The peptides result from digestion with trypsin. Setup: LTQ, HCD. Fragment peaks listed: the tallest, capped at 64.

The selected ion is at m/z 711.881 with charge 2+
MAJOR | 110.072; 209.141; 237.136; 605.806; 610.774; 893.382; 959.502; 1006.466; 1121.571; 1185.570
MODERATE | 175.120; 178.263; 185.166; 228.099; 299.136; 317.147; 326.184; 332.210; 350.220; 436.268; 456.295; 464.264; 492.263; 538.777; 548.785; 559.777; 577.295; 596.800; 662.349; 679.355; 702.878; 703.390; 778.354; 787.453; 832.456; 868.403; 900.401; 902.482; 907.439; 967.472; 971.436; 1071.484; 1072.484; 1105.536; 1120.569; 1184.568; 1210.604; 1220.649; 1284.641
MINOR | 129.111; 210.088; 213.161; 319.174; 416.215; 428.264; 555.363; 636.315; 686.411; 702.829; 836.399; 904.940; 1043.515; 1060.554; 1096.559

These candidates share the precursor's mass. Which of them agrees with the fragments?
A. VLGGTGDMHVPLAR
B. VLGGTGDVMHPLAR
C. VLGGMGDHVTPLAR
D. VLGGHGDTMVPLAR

D, peptide VLGGHGDTMVPLAR. b and y ions that find a matching peak: 12 for A, 10 for B, 10 for C and 18 for D.

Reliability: 99%
Annotated peaks:
  110.072 imm. H
  175.120 y1+
  185.166 a2+
  213.161 b2+
  436.268 a5+
  456.295 y4+
  464.264 b5+
  548.785 y10++
  555.363 y5+
  577.295 y11++
  596.800 y12-H2O++
  605.806 y12++
  636.315 b7+
  662.349 y13++
  686.411 y6+
  702.878 p-H2O++
  787.453 y7+
  868.403 b9+
  902.482 y8+
  959.502 y9+
  967.472 b10+
  1096.559 y10+
  1210.604 y12+